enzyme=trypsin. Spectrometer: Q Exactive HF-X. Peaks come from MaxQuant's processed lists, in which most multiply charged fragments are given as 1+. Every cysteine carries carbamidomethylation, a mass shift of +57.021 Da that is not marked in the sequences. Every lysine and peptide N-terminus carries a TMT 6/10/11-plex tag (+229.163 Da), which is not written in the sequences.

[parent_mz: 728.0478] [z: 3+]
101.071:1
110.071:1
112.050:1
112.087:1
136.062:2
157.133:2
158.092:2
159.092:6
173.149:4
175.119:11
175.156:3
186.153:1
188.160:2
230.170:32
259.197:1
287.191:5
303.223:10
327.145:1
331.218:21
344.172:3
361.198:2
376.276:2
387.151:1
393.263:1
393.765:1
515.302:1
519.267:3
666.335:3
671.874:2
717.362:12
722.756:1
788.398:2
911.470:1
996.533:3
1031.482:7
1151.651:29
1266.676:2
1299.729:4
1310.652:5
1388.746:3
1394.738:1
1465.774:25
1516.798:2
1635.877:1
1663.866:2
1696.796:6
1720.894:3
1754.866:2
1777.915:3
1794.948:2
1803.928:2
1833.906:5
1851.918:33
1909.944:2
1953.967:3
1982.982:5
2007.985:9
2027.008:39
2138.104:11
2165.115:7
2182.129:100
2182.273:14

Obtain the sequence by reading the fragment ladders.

The precursor sits at m/z 728.0478 with charge 3+, so the neutral mass is 2181.122 Da.

Start at 19.018 (water plus a proton) and follow the y series from the C-terminus:
y1 175.119: +156.101 = R
y2 361.198: +186.079 = W
y4 519.267: +158.069 = a gap that may be A + S, or G + T (this step gives no order)
y5 666.335: +147.068 = F
y7 1151.651: +485.316 = a gap that may be K(+229.16) + Q (this step gives no order)
y8 1266.676: +115.025 = D
y9 1394.738: +128.062 = Q
y10 1465.774: +71.036 = A
y(n) 1754.866: +289.092 = a gap that may be C(+57.02) + E (this step gives no order)
y(n) 1851.918: +97.052 = P
Beyond the last y ion, up to the whole peptide (MH+): 330.21 = T with the terminal +229.16

From a start of one proton (1.007), the b ions read from the N-terminal end:
b1 331.218: +330.211 = T with the terminal +229.16
b3 515.302: +184.084 = a gap that may be P + S (this step gives no order)
b5 717.362: +202.060 = a gap that may be A + M, or D + S (this step gives no order)
b6 788.398: +71.036 = A
b8 1031.482: +243.084 = a gap that may be D + Q, or E + N, or G + W (this step gives no order)
b9 1388.746: +357.264 = K(+229.16)
b10 1516.798: +128.052 = Q
b11 1663.866: +147.068 = F
b12 1720.894: +57.028 = G
End of the b ladder to MH+ - H2O: 443.22 = a gap (residues unknown)

b 515.302 plus y 1754.866 differs from the neutral mass plus two protons by 87.03 = S
b 1720.894 plus y 361.198 differs from the neutral mass plus two protons by 101.04 = T

Reading, N- to C-terminus: TPS(202.060 Da)AQDKQFGTWR (unresolved stretches are given as masses).

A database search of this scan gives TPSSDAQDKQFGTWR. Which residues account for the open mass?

202.060 = SD (calculated 202.059)
The peptide's calculated mass is 2181.122 Da.

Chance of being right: 0.99
Ion assignments:
* 101.07 = Imm-Q
* 112.09 = Imm-R-NH3
* 158.09 = y1-NH3
* 159.09 = Imm-W
* 175.12 = y1
* 230.17 = intact tag
* 303.22 = a1
* 331.22 = b1
* 344.17 = y2-NH3
* 361.20 = y2
* 387.15 = int PSSD
* 515.30 = b3
* 519.27 = y4
* 666.34 = y5
* 717.36 = b5
* 788.40 = b6
* 911.47 = b13++
* 1031.48 = b8
* 1151.65 = y7
* 1266.68 = y8
* 1388.75 = b9
* 1394.74 = y9
* 1465.77 = y10
* 1516.80 = b10
* 1635.88 = a11
* 1663.87 = b11
* 1720.89 = b12
* 1754.87 = y13
* 1803.93 = b13-H2O
* 1833.91 = y14-H2O
* 1851.92 = y14
* 2182.13 = parent